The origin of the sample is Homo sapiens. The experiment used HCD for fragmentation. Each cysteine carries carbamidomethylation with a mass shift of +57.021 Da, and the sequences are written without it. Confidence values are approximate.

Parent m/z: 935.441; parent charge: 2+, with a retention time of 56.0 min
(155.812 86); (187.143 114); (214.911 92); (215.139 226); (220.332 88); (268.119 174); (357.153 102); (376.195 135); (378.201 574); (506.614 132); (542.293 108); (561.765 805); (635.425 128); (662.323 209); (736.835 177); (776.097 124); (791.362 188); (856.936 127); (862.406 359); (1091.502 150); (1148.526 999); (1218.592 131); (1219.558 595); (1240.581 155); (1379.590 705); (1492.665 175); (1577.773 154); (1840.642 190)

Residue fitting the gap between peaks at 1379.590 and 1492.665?
Gap 113.075: leucine or isoleucine (L/I), residue mass 113.084.

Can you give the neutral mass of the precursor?
Take the m/z, subtract 1.00728, multiply what remains by 2, and you get 1868.867 Da.

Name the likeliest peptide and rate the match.
TLYLCAGTQAESAQSNR (confidence 0.99)

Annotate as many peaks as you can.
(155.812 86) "?"; (187.143 114) "a2"; (214.911 92) "?"; (215.139 226) "b2"; (220.332 88) "?"; (268.119 174) "?"; (357.153 102) "?"; (376.195 135) "y3"; (378.201 574) "b3"; (506.614 132) "?"; (542.293 108) "?"; (561.765 805) "?"; (635.425 128) "?"; (662.323 209) "y6"; (736.835 177) "?"; (776.097 124) "?"; (791.362 188) "y7"; (856.936 127) "?"; (862.406 359) "y8"; (1091.502 150) "y10"; (1148.526 999) "y11"; (1218.592 131) "?"; (1219.558 595) "y12"; (1240.581 155) "?"; (1379.590 705) "y13"; (1492.665 175) "y14"; (1577.773 154) "?"; (1840.642 190) "?"

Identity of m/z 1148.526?
The peak at m/z 1148.526 is assigned to y11, which represents the last 11 residues (GTQAESAQSNR), charge 1+.

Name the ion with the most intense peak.
Assignment for m/z 1148.526: y11, i.e. the last 11 residues (GTQAESAQSNR), charge 1+.